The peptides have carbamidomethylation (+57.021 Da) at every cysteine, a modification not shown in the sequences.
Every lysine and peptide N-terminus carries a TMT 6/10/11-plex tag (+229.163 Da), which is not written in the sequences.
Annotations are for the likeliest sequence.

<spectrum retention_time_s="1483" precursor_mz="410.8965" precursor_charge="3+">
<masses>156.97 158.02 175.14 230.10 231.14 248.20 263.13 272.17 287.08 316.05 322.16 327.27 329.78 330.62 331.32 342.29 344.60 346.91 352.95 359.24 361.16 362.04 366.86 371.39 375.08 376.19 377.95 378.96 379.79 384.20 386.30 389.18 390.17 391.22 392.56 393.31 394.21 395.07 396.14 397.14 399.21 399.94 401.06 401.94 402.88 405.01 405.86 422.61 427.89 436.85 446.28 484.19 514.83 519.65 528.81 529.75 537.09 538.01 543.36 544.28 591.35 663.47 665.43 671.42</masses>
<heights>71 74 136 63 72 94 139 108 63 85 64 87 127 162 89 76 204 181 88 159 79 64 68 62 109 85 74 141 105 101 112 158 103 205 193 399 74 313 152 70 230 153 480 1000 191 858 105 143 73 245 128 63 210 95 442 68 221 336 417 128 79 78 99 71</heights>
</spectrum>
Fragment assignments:
y1+ 175.14
y4+ 446.28
y5+ 543.36
y5++ 272.17
y6++ 316.05
b1+ 386.30
b5++ 393.31
b6++ 436.85
b8++ 528.81
y3-NH3+ 342.29
b4-NH3+ 671.42
y3+ or y7++ 359.24
prec-H2O+++ 405.01
y5+ 13C 544.28
Suggested sequence: RQSSPSPSR, probability 0.99
Molecular formula: C47[13C]4H88N17[15N]O17
Precursor mass error: -0.2 ppm
Backbone bonds with an ion: 6 of 8
Protein's organism: Homo sapiens
Precursor neutral mass: 1229.668 Da

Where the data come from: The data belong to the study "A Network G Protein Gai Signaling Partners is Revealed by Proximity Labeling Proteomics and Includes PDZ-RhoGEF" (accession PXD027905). Species of origin: Homo sapiens. Protease used: trypsin. The instrument in this experiment was Orbitrap Fusion; ions were fragmented by CID. Fragment tolerance: 0.5 m/z.